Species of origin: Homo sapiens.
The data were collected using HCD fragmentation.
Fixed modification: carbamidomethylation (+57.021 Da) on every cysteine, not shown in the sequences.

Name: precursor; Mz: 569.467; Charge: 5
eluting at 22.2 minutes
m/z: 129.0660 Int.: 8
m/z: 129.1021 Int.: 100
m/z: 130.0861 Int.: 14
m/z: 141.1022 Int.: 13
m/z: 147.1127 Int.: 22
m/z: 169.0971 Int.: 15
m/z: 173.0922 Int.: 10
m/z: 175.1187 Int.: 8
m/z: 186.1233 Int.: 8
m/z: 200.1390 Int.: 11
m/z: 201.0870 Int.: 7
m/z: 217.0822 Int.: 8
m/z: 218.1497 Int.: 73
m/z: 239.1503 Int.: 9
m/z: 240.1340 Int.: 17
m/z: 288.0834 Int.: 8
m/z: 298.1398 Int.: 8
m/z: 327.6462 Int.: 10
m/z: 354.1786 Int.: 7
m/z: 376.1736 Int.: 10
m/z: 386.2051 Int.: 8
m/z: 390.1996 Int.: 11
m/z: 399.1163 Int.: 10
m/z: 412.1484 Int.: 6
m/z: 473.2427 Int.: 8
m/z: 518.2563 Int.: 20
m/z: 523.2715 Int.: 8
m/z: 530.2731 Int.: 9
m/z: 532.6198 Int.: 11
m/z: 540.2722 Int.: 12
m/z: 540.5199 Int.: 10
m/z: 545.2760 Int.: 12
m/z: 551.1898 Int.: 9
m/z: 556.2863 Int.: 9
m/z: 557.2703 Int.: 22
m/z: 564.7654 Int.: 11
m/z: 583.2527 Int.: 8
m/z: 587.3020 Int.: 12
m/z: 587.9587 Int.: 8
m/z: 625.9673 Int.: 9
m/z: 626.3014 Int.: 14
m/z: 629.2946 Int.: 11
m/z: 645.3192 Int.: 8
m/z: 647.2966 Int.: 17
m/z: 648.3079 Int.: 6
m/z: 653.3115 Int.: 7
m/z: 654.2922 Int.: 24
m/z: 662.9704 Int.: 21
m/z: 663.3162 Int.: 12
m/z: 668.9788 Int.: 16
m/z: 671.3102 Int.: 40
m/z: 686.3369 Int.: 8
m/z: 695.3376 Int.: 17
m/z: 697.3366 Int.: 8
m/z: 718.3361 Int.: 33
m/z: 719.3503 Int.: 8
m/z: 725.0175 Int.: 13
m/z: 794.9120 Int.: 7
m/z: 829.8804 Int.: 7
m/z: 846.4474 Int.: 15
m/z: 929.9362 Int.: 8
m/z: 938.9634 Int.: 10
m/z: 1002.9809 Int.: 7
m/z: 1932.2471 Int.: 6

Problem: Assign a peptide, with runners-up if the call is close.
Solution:
* AGKEGNNPAEN[Deamidated]GDAKTDQAQKAEGAGDAK	99%

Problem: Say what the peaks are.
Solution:
mz,ion
129.10,y(1)-H2O
218.15,y(2)
671.31,b(7)
718.34,y(8)
654.29,b(7)-NH3
147.11,y(1)
557.27,b(6)
518.26,y(6)
695.34,y(14)++
240.13,b(3)-NH3
647.30,y(7)
668.98,y(20)+++
169.10,internal PA
846.45,y(9)
626.30,y(19)+++ isotope
130.09,y(1)-NH3
725.02,y(22)+++
141.10,internal PA-CO
587.30,y(12)++
200.14,y(2)-H2O
629.29,y(7)-H2O
390.20,y(4)
173.09,internal AE-CO
376.17,b(8)-NH3++
327.65,b(7)-NH3++
625.97,y(19)+++
239.15,b(3)-H2O
530.27,y(16)+++
217.08,internal TD
288.08,internal N[Deamidated]GD
298.14,internal PAE
129.07,b(2)
686.34,y(14)-H2O++
386.21,b(4)
929.94,y(19)-NH3++
186.12,internal GK
523.27,y(11)++
794.91,y(16)++
201.09,internal AE
653.31,b(7)-H2O

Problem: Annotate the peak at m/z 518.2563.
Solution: The annotation at m/z 518.2563 is y(6), which stands for the last 6 residues (GAGDAK), charge 1+.